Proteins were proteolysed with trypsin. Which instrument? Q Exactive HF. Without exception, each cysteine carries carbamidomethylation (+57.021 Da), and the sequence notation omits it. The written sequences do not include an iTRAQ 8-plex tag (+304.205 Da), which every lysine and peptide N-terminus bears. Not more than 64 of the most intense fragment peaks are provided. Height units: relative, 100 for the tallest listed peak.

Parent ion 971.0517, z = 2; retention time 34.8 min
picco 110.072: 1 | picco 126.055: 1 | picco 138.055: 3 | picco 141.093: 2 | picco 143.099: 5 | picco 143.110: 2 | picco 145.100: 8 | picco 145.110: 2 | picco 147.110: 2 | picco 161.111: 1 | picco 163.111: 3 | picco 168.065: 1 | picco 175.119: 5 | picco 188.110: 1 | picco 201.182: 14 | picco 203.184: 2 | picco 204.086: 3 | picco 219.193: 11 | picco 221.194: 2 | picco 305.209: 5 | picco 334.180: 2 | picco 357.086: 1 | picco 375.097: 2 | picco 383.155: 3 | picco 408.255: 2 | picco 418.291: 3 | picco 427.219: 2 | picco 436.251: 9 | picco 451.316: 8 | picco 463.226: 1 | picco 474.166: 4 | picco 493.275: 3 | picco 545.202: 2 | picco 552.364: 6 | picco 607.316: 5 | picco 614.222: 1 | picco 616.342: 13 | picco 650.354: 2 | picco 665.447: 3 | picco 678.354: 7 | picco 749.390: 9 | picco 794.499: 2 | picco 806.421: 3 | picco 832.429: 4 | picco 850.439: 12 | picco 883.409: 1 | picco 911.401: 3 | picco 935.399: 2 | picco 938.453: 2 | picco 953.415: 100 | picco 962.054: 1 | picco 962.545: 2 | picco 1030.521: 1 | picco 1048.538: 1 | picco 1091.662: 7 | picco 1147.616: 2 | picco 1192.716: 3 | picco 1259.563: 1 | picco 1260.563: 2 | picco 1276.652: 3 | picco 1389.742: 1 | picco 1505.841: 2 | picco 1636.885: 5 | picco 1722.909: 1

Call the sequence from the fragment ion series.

At charge 2+, a precursor m/z of 971.0517 gives a neutral mass of 1940.089 Da.

From a start of water plus a proton (19.018), the y ions read from the C-terminal end:
y1 451.316: +432.298 = K(+304.21)
y2 552.364: +101.048 = T
y3 665.447: +113.083 = L/I
y4 794.499: +129.052 = E
y? 1091.662: +297.163 = an open gap
y? 1192.716: +101.054 = T
y? 1505.841: +313.125 = an open gap
How far from the last y ion to MH+? 435.26 = M with the terminal +304.21

b ladder (N-terminus first), start = proton (1.007):
b1 436.251: +435.244 = M with the terminal +304.21
b2 493.275: +57.024 = G
b3 607.316: +114.041 = N
b4 678.354: +71.038 = A
b5 749.390: +71.036 = A
b6 850.439: +101.049 = T
b8 1048.538: +198.099 = a gap (could be P + T, in either order)
b9 1147.616: +99.078 = V
b10 1276.652: +129.036 = E
b11 1389.742: +113.090 = L/I
How far from the last b ion to MH+ minus water? 533.34 = a gap (could be K(+304.21) + T, in either order)

The steps fix MGNAAT{198.099}VELTK, where a mass stands for residues that they leave open. L = Leu or Ile.

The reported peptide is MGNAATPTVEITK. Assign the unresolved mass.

198.099: PT, 198.100 by calculation
Its calculated mass is 1940.086 Da, and the precursor gives 1940.089.

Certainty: confident, 99%
Annotation: 850.439 b6+; 436.251 b1+; 749.390 b5+; 451.316 y1+; 678.354 b4+; 1091.662 y7+; 552.364 y2+; 607.316 b3+; 832.429 b6-H2O+; 665.447 y3+; 493.275 b2+; 1276.652 b10+; 1192.716 y8+; 427.219 int(PTVE); 962.545 parent-NH3++; 794.499 y4+; 650.354 a4+; 1147.616 b9+; 408.255 a1+; 1505.841 y12+; 1389.742 b11+; 962.054 parent-H2O++; 1048.538 b8+; 1030.521 b8-H2O+